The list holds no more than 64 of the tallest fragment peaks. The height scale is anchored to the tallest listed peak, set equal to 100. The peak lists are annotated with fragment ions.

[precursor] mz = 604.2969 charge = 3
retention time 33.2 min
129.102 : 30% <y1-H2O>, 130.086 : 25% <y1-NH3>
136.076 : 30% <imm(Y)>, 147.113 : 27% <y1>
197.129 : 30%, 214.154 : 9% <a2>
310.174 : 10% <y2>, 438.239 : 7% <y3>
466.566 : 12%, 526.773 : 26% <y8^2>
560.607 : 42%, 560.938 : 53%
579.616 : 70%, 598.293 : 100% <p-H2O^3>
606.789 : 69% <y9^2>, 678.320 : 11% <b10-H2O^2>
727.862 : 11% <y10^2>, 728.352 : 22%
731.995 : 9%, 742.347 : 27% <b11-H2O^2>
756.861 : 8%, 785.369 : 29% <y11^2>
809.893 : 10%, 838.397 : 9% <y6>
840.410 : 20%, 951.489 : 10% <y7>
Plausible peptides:
- QLDK[GG]C[Carbamidomethyl]TIERDQYK (confidence 99%)
Monoisotopic mass: 1809.8679 Da; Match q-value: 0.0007; Protein: MORC family CW-type zinc finger protein 3 (Morc3, F7BJB9); Precursor neutral mass: 1809.869 Da; Order taken from the database: Q1-L2, E8-D10

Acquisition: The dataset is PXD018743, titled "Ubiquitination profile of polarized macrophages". Sample source (organism): Mus musculus. Conditions of this sample: material: macrophages; treatment: vehicle (PBS); extract: K-ε-GG ubiquitin remnant peptide enrichment. The digesting enzyme was trypsin. Instrument: Q Exactive; fragmentation: HCD.